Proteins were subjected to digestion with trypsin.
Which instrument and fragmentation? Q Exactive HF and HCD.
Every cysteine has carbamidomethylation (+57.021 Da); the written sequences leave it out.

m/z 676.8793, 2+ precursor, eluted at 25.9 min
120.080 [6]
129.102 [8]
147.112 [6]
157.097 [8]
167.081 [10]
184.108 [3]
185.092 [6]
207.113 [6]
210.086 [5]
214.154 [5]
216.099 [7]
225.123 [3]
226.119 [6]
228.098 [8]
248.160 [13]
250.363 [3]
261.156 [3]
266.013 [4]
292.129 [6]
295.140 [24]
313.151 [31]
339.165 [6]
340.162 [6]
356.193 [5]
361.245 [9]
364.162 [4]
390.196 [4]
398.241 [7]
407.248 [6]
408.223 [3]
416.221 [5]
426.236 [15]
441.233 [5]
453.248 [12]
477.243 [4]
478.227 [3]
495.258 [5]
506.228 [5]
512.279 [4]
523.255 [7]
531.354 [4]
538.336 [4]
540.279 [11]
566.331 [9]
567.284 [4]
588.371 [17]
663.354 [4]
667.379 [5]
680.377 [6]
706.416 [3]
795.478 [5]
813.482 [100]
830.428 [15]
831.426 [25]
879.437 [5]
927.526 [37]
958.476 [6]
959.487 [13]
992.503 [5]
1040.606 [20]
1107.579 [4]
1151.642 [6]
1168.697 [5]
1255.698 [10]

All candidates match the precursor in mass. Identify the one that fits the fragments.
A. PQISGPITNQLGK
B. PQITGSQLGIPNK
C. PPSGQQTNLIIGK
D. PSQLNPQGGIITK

Candidate D: PSQLNPQGGIITK. Per candidate, the matched b and y ions number 5 for A, 4 for B, 3 for C and 16 for D.

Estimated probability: 0.99
Explained peaks: y1-H2O = 129.10, y1 = 147.11, a2 = 157.10, b2-H2O = 167.08, b2 = 185.09, internal SQ = 216.10, internal PQ = 226.12, y2 = 248.16, b3-H2O = 295.14, b3 = 313.15, internal NPQ = 340.16, internal QLN = 356.19, y3 = 361.25, y8-H2O^2+ = 398.24, y8^2+ = 407.25, b4-H2O = 408.22, b4 = 426.24, internal QLNP = 453.25, a5 = 512.28, b5-NH3 = 523.26, y5 = 531.35, b5 = 540.28, internal PQGGII = 566.33, y6 = 588.37, y8-H2O = 795.48, y8 = 813.48, b9 = 879.44, y9 = 927.53, b10 = 992.50, y10 = 1040.61, y11-NH3 = 1151.64, y12 = 1255.70